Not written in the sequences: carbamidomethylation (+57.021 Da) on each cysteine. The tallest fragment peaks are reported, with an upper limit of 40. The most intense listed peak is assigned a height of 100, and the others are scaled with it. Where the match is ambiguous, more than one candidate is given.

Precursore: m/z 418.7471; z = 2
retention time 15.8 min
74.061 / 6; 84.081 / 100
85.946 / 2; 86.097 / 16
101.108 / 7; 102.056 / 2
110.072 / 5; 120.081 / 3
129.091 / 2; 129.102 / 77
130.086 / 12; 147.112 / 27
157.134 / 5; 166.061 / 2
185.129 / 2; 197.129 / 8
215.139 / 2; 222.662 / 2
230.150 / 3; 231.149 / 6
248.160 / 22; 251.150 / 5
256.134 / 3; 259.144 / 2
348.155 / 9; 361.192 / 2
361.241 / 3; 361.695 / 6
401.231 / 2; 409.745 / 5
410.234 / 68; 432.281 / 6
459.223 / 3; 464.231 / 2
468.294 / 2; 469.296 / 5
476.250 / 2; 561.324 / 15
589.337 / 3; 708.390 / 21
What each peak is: 74.061 (T immonium), 84.081 (K-NH3 immonium), 86.097 (L/I immonium), 101.108 (a1), 102.056 (E immonium), 120.081 (F immonium), 129.102 (y1-H2O), 130.086 (y1-NH3), 147.112 (y1), 157.134 (internal AI-CO), 185.129 (internal AI), 197.129 (internal IT-H2O), 215.139 (internal IT), 230.150 (y2-H2O), 248.160 (y2), 259.144 (b2-NH3), 348.155 (internal FEA), 361.241 (y3), 409.745 (precursor-H2O++), 410.234 (precursor-NH3++), 432.281 (y4), 459.223 (b4-NH3), 476.250 (b4), 561.324 (y5), 589.337 (b5), 708.390 (y6)
Rank 1: KFEAITK (99%)
Modified residues: none
Precursor error: -0.8 ppm
Explained intensity: 90%
Cleavages seen: 6 of 6
Protein match: 10 kDa heat shock protein, mitochondrial (PSYICH_LOCUS6026, A0A9P0CV72)
Position in protein: 19-25
Species: Psylliodes chrysocephalus
Measured neutral mass: 835.480 Da

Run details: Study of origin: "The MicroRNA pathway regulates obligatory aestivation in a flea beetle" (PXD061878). The sample analysed here came from Psylliodes chrysocephalus. Sample details: material: whole body, adult females (pool of 4). Digestion enzyme: trypsin. Fragmentation by HCD; spectra measured on Q Exactive.